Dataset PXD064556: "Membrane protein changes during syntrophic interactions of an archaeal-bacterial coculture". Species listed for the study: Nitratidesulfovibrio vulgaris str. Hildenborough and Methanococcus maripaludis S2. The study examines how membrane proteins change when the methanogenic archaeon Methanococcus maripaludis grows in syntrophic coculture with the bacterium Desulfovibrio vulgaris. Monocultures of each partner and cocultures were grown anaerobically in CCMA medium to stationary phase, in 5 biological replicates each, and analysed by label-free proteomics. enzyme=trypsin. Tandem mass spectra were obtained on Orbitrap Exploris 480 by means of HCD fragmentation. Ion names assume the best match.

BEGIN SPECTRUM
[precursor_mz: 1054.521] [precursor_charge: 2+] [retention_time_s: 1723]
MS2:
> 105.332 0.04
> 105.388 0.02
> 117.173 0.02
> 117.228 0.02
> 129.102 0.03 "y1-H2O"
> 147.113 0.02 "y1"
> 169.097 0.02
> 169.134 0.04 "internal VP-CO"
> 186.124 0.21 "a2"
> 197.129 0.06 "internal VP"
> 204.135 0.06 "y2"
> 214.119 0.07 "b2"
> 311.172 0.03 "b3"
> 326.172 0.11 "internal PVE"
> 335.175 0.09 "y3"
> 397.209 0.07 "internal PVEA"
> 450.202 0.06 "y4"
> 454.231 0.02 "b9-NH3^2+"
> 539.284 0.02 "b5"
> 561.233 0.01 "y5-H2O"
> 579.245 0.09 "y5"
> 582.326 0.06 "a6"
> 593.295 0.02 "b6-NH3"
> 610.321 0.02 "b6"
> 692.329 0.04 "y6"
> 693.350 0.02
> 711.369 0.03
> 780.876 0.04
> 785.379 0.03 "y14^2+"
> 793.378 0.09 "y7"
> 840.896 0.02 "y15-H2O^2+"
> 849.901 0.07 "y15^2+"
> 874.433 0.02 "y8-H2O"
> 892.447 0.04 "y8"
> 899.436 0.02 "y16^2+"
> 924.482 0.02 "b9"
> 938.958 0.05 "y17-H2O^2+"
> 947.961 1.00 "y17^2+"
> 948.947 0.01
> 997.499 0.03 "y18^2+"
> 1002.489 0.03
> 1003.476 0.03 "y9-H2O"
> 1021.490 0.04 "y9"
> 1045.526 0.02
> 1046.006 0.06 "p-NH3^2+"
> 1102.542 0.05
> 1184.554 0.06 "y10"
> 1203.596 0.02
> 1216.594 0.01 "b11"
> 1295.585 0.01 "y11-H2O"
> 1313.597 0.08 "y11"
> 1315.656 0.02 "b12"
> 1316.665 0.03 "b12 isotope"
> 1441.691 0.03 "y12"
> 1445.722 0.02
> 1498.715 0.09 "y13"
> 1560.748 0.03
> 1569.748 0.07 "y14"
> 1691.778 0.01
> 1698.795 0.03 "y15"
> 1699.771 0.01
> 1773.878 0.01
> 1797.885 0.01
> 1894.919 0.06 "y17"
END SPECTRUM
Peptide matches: {"NVPVEAGKEYEVTIEDMGK": "99%"}
Modifications: none; Elemental formula: C91H146N22O33S; Monoisotopic mass: 2107.0143 Da; Intensity explained: 88%; Bond coverage: 18 of 18; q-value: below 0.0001; Protein match: TRAM domain-containing protein (MMP0076, Q6M142); Location: 10-28; Organism: Methanococcus maripaludis; Order taken from the database: none